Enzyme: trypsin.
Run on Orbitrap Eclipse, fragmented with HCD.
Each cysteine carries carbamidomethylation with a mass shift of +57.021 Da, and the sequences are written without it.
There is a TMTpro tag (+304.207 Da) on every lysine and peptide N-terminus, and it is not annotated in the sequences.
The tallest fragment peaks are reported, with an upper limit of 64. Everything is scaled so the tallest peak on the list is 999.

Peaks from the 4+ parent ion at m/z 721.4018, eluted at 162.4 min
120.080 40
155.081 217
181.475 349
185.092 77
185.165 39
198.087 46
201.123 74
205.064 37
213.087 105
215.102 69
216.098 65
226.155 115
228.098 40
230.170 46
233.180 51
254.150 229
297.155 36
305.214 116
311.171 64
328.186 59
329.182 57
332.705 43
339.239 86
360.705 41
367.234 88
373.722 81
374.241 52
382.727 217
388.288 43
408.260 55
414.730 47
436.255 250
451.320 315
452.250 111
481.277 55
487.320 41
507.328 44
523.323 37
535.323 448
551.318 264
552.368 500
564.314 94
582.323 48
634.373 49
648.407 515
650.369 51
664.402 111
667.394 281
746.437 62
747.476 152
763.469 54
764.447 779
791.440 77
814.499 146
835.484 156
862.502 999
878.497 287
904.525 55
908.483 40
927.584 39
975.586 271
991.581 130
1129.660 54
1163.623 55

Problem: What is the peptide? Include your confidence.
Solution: MVLVDLPGVINTVTSGM[Oxidation]APDTK
Est. probability: 99%

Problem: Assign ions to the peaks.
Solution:
internal PG: 155.081
internal PD-CO: 185.092
internal NT-H2O: 198.087
internal TV: 201.123
internal GM[Oxidation]: 205.064
internal PD: 213.087
internal VD: 215.102
internal NT: 216.098
internal PGV: 254.150
tag ion: 305.214
internal INT-H2O: 311.171
internal LVD: 328.186
internal INT: 329.182
internal LPGV: 367.234
y4-H2O++: 373.722
y4++: 382.727
a1: 408.260
b1: 436.255
y1: 451.320
internal PGVIN: 481.277
a2: 507.328
b2: 535.323
y2: 552.368
internal PGVINT: 582.323
b3: 648.407
y3-NH3: 650.369
y3: 667.394
y4-H2O: 746.437
b4: 747.476
y4: 764.447
y5: 835.484
b5: 862.502
b6: 975.586
b8: 1129.660
y9-CH4SO: 1163.623

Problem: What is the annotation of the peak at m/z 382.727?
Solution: Peak m/z 382.727 -> y4++: the last 4 residues (PDTK), charge 2+.